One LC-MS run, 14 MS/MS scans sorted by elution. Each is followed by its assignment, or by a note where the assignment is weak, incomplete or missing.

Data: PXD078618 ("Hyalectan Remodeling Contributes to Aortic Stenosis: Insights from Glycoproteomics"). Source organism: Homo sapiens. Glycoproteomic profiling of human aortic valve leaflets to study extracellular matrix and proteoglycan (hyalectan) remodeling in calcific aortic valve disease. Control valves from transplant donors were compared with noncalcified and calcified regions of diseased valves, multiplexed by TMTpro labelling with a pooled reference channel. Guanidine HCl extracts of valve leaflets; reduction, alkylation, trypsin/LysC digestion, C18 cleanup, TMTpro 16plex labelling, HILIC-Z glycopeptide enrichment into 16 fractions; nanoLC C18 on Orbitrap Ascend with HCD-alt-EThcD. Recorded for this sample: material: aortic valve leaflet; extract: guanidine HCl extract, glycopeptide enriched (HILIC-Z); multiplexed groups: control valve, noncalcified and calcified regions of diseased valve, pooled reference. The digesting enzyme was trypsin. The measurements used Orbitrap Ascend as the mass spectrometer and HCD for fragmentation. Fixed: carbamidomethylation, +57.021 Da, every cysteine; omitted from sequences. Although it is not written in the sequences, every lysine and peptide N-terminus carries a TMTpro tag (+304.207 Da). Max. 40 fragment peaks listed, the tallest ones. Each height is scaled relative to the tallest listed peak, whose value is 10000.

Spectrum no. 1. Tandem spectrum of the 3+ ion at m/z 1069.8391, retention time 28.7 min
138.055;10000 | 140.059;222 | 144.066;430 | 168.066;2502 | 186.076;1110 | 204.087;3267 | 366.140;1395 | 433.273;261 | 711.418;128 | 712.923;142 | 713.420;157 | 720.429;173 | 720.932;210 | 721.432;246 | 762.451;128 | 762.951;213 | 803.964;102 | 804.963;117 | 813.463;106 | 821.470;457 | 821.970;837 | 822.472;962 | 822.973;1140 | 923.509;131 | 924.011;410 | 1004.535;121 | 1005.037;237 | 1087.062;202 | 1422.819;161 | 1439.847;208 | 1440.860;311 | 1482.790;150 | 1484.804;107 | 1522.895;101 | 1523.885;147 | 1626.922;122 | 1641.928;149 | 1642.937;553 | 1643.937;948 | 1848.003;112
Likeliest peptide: none found
Precursor neutral mass: 3206.495 Da

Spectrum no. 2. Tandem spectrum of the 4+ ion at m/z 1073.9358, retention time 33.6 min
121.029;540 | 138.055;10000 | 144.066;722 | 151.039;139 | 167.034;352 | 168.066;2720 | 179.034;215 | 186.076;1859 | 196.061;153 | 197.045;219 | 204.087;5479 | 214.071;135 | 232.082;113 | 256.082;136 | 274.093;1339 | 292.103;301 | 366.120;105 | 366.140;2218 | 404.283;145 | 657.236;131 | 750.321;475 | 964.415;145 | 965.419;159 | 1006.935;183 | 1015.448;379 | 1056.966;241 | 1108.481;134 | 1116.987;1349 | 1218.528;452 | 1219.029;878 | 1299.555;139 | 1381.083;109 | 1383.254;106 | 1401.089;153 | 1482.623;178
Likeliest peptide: VNGSCEDVDECATGGR with an N-glycan of about 2263 Da, composition not settled (high)
Precursor neutral mass: 4291.714 Da
What each peak is:
121.029;540 = ? | 138.055;10000 = oxonium HexNAc fragment | 144.066;722 = oxonium HexNAc fragment | 151.039;139 = ? | 167.034;352 = ? | 168.066;2720 = oxonium HexNAc-2H2O | 179.034;215 = ? | 186.076;1859 = oxonium HexNAc-H2O | 196.061;153 = ? | 197.045;219 = ? | 204.087;5479 = oxonium HexNAc | 214.071;135 = ? | 232.082;113 = ? | 256.082;136 = ? | 274.093;1339 = oxonium NeuAc-H2O | 292.103;301 = oxonium NeuAc | 366.120;105 = ? | 366.140;2218 = oxonium HexHexNAc | 404.283;145 = b1+ | 657.236;131 = oxonium HexHexNAcNeuAc | 750.321;475 = y7+ | 964.415;145 = y9+ | 965.419;159 = y9+ isotope | 1006.935;183 = ? | 1015.448;379 = Y0++ | 1056.966;241 = ? | 1108.481;134 = ? | 1116.987;1349 = Y1++ | 1218.528;452 = Y2++ | 1219.029;878 = Y2++ isotope | 1299.555;139 = Y3++ | 1381.083;109 = ? | 1383.254;106 = ? | 1401.089;153 = ? | 1482.623;178 = ?

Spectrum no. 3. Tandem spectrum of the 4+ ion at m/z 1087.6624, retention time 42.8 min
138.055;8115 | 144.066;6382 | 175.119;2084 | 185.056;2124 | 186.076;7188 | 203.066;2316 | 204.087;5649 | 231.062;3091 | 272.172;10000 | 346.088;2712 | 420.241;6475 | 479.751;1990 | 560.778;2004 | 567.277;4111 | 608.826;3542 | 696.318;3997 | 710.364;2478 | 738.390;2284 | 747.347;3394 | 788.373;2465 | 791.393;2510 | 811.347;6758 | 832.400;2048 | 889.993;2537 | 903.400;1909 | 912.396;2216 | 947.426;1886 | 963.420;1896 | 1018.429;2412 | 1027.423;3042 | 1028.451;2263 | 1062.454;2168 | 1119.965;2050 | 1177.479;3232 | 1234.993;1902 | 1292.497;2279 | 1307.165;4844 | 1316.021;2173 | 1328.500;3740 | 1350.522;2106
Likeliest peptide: unknown
Precursor neutral mass: 4346.620 Da

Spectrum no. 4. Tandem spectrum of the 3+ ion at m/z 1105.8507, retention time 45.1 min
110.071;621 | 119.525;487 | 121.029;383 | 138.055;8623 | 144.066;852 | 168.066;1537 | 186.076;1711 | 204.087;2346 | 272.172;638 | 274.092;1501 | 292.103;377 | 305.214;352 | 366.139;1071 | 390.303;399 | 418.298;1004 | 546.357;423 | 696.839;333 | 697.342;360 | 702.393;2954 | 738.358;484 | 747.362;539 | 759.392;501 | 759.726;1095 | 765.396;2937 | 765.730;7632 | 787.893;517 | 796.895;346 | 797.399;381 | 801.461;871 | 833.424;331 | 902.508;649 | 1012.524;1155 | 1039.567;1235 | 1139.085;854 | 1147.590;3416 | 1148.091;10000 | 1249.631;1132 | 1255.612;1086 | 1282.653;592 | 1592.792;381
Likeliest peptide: IQSTYDQDHTVPAYVPR plus O-linked sugar of composition HexNAc2Hex2NeuAc1 (+1021.360 Da), site not determined (high)
Precursor neutral mass: 3314.530 Da
What each peak is:
110.071;621 = imm. H | 119.525;487 = ? | 121.029;383 = ? | 138.055;8623 = oxonium HexNAc fragment | 144.066;852 = oxonium HexNAc fragment | 168.066;1537 = oxonium HexNAc-2H2O | 186.076;1711 = oxonium HexNAc-H2O | 204.087;2346 = oxonium HexNAc | 272.172;638 = y2+ | 274.092;1501 = oxonium NeuAc-H2O | 292.103;377 = oxonium NeuAc | 305.214;352 = intact tag | 366.139;1071 = oxonium HexHexNAc | 390.303;399 = a1+ | 418.298;1004 = b1+ | 546.357;423 = b2+ | 696.839;333 = b9++ | 697.342;360 = b9++ isotope | 702.393;2954 = y6+ | 738.358;484 = b10-H2O++ | 747.362;539 = b10++ | 759.392;501 = ? | 759.726;1095 = ? | 765.396;2937 = Y0+++ | 765.730;7632 = Y0+++ isotope | 787.893;517 = b11-H2O++ | 796.895;346 = b11++ | 797.399;381 = b11++ isotope | 801.461;871 = y7+ | 833.424;331 = ? | 902.508;649 = y8+ | 1012.524;1155 = b6+ | 1039.567;1235 = y9+ | 1139.085;854 = ? | 1147.590;3416 = Y0++ | 1148.091;10000 = ? | 1249.631;1132 = ? | 1255.612;1086 = b8+ | 1282.653;592 = y11+ | 1592.792;381 = b11+

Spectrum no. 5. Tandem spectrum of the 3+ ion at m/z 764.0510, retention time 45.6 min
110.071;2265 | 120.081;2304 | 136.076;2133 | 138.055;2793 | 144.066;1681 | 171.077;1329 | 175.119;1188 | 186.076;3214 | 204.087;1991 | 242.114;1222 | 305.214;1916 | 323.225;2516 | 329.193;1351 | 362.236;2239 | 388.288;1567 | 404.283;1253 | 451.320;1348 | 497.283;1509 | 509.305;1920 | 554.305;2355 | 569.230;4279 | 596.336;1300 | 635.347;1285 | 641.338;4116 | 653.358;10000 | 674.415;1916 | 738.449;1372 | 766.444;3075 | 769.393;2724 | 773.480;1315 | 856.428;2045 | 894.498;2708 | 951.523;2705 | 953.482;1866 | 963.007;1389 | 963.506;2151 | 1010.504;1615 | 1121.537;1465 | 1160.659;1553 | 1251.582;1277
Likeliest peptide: unknown
Precursor neutral mass: 2289.131 Da

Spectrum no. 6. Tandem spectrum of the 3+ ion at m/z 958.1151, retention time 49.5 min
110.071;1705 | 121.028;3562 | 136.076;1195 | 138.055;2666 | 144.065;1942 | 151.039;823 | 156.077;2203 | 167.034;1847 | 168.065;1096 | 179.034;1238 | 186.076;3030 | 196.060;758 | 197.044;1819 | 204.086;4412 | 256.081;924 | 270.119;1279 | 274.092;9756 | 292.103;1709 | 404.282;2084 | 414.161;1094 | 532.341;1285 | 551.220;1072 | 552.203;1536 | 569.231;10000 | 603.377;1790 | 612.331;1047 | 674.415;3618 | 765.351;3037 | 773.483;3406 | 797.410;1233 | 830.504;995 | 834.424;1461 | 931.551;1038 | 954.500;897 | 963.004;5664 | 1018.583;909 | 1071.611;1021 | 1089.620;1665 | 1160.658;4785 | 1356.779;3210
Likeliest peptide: VQAAVGTSAAPVPSDNH + O-linked sugar of composition HexNAc1Hex1NeuAc2 (+947.323 Da) (site open) (high)
Precursor neutral mass: 2871.323 Da
What each peak is:
110.071;1705 = imm. H | 121.028;3562 = ? | 136.076;1195 = ? | 138.055;2666 = oxonium HexNAc fragment | 144.065;1942 = oxonium HexNAc fragment | 151.039;823 = ? | 156.077;2203 = y1+ | 167.034;1847 = ? | 168.065;1096 = oxonium HexNAc-2H2O | 179.034;1238 = ? | 186.076;3030 = oxonium HexNAc-H2O | 196.060;758 = ? | 197.044;1819 = ? | 204.086;4412 = oxonium HexNAc | 256.081;924 = ? | 270.119;1279 = y2+ | 274.092;9756 = oxonium NeuAc-H2O | 292.103;1709 = oxonium NeuAc | 404.282;2084 = b1+ | 414.161;1094 = PSDN internal | 532.341;1285 = b2+ | 551.220;1072 = y5-H2O+ | 552.203;1536 = y5-NH3+ | 569.231;10000 = y5+ | 603.377;1790 = b3+ | 612.331;1047 = ? | 674.415;3618 = b4+ | 765.351;3037 = y7+ | 773.483;3406 = b5+ | 797.410;1233 = ? | 830.504;995 = b6+ | 834.424;1461 = ? | 931.551;1038 = b7+ | 954.500;897 = ? | 963.004;5664 = Y0++ | 1018.583;909 = b8+ | 1071.611;1021 = b9-H2O+ | 1089.620;1665 = b9+ | 1160.658;4785 = b10+ | 1356.779;3210 = b12+

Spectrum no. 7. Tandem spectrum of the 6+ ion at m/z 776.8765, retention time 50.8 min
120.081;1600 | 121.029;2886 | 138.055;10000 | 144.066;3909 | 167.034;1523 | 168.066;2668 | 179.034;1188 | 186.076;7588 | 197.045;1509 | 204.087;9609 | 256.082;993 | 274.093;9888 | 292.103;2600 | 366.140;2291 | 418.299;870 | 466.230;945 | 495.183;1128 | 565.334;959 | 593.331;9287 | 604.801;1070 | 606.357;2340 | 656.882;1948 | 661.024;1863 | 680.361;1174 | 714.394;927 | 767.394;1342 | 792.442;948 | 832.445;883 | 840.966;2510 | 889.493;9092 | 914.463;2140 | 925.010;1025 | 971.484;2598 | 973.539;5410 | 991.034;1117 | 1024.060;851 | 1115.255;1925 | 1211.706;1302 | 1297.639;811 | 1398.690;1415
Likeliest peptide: unidentified
Precursor neutral mass: 4655.215 Da

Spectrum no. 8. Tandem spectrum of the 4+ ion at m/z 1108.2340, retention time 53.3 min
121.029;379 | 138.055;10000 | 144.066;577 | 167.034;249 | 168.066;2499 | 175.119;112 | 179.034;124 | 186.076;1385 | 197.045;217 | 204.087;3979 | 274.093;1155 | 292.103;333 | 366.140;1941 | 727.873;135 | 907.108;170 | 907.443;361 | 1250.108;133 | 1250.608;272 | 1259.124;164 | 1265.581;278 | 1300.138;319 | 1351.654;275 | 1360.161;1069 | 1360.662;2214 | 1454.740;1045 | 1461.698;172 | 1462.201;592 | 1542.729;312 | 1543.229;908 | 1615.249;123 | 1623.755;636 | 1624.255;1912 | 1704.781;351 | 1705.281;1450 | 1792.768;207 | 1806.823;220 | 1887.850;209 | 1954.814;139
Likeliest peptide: no confident match
Precursor neutral mass: 4428.907 Da

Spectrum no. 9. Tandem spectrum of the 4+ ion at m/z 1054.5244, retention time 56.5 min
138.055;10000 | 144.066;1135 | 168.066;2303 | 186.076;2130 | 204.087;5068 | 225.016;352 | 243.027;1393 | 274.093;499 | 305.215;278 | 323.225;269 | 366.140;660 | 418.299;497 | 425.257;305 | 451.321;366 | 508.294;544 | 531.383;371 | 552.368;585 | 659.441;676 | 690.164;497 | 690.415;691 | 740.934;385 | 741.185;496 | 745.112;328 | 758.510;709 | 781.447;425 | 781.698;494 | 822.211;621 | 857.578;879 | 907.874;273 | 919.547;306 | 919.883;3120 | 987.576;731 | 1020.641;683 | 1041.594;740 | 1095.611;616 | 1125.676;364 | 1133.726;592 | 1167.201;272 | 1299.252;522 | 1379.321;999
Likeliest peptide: unassigned
Precursor neutral mass: 4214.068 Da

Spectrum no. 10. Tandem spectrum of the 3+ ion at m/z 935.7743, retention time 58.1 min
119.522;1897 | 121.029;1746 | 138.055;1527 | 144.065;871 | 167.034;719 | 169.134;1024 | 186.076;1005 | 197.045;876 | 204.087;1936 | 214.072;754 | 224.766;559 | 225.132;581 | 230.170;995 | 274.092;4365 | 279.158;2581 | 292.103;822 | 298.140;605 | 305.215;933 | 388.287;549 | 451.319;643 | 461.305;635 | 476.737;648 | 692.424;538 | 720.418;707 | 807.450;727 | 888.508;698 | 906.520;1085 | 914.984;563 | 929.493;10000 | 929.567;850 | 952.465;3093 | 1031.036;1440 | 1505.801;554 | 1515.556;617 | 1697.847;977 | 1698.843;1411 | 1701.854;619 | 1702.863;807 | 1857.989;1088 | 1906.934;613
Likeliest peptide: not identified
Precursor neutral mass: 2804.301 Da

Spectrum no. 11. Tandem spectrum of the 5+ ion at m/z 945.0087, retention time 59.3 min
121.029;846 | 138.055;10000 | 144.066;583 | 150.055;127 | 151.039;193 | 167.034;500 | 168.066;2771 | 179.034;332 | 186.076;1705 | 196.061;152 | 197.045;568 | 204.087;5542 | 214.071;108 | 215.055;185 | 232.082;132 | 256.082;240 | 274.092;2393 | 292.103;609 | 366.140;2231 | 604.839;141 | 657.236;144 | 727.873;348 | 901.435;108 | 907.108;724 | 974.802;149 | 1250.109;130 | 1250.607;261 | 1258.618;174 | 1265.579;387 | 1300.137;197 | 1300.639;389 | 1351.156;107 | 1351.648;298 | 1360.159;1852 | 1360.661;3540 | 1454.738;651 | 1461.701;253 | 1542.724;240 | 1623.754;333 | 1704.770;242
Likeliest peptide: unknown
Precursor neutral mass: 4720.007 Da

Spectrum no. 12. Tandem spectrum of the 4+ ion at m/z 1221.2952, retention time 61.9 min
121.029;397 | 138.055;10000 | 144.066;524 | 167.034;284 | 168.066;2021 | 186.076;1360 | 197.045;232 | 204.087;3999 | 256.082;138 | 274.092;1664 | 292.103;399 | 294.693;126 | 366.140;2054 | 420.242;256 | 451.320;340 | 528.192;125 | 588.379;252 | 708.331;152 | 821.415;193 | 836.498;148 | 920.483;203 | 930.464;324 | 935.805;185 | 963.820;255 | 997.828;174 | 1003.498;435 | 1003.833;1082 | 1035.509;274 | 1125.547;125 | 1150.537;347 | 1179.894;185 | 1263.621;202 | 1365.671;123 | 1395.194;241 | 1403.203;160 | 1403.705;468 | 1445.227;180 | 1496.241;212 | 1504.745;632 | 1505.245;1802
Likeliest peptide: DQCIVDDITYNVN[Glycan:HexNAc4Hex6NeuAc1]DTFHK selected as M+1 (high)
Mods: an N-glycan of composition HexNAc4Hex6NeuAc1 on N13 | Organism: Homo sapiens | Precursor neutral mass: 4881.152 Da (M+1 peak) | Order not fixed by the main ion series: Q2-C3, T9-D14, T15-F16
What each peak is:
121.029;397 = ? | 138.055;10000 = oxonium HexNAc fragment | 144.066;524 = oxonium HexNAc fragment | 167.034;284 = ? | 168.066;2021 = oxonium HexNAc-2H2O | 186.076;1360 = oxonium HexNAc-H2O | 197.045;232 = ? | 204.087;3999 = oxonium HexNAc | 256.082;138 = ? | 274.092;1664 = oxonium NeuAc-H2O | 292.103;399 = oxonium NeuAc | 294.693;126 = y2++ | 366.140;2054 = oxonium HexHexNAc | 420.242;256 = b1+ | 451.320;340 = y1+ | 528.192;125 = oxonium Hex2HexNAc | 588.379;252 = y2+ | 708.331;152 = b3+ | 821.415;193 = b4+ | 836.498;148 = y4+ | 920.483;203 = b5+ | 930.464;324 = ? | 935.805;185 = Y0+++ | 963.820;255 = ? | 997.828;174 = ? | 1003.498;435 = Y1+++ | 1003.833;1082 = Y1+++ isotope | 1035.509;274 = b6+ | 1125.547;125 = ? | 1150.537;347 = b7+ | 1179.894;185 = ? | 1263.621;202 = b8+ | 1365.671;123 = ? | 1395.194;241 = ? | 1403.203;160 = Y0++ | 1403.705;468 = Y0++ isotope | 1445.227;180 = ? | 1496.241;212 = ? | 1504.745;632 = Y1++ | 1505.245;1802 = Y1++ isotope

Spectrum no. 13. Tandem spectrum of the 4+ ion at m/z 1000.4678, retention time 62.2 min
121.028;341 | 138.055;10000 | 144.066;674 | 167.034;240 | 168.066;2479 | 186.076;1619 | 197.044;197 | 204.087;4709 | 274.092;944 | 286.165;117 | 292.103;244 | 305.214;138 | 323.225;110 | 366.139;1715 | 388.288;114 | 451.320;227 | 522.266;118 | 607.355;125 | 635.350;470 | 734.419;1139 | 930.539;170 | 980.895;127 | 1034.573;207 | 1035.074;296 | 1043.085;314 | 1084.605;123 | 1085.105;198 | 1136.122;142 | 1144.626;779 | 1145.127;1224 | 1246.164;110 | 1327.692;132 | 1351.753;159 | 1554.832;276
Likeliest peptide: CGLVPVLAENYN[Glycan:HexNAc4Hex5NeuAc1]K (high)
Mods: an N-glycan of composition HexNAc4Hex5NeuAc1 on N12 | Organism: Homo sapiens | Precursor neutral mass: 3997.842 Da | Order not fixed by the main ion series: C1-G2, P5-V6, L7-N12
What each peak is:
121.028;341 = ? | 138.055;10000 = oxonium HexNAc fragment | 144.066;674 = oxonium HexNAc fragment | 167.034;240 = ? | 168.066;2479 = oxonium HexNAc-2H2O | 186.076;1619 = oxonium HexNAc-H2O | 197.044;197 = ? | 204.087;4709 = oxonium HexNAc | 274.092;944 = oxonium NeuAc-H2O | 286.165;117 = ? | 292.103;244 = oxonium NeuAc | 305.214;138 = intact tag | 323.225;110 = ? | 366.139;1715 = oxonium HexHexNAc | 388.288;114 = ? | 451.320;227 = y1+ | 522.266;118 = b2+ | 607.355;125 = a3+ | 635.350;470 = b3+ | 734.419;1139 = b4+ | 930.539;170 = b6+ | 980.895;127 = ? | 1034.573;207 = ? | 1035.074;296 = ? | 1043.085;314 = Y0++ | 1084.605;123 = ? | 1085.105;198 = ? | 1136.122;142 = ? | 1144.626;779 = Y1++ | 1145.127;1224 = Y1++ isotope | 1246.164;110 = Y2++ | 1327.692;132 = ? | 1351.753;159 = y9+ | 1554.832;276 = ?

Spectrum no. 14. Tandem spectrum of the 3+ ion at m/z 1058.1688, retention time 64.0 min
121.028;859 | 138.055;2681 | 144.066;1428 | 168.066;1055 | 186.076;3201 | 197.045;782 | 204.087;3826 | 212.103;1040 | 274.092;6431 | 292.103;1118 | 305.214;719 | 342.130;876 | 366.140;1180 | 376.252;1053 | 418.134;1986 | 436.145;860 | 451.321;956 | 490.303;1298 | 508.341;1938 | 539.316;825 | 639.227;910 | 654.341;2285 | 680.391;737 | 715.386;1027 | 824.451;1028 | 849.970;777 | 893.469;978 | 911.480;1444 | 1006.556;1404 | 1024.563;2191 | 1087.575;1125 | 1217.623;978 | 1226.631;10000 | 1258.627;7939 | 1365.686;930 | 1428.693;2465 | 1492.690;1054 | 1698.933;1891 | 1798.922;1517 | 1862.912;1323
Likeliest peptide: unknown
Precursor neutral mass: 3171.485 Da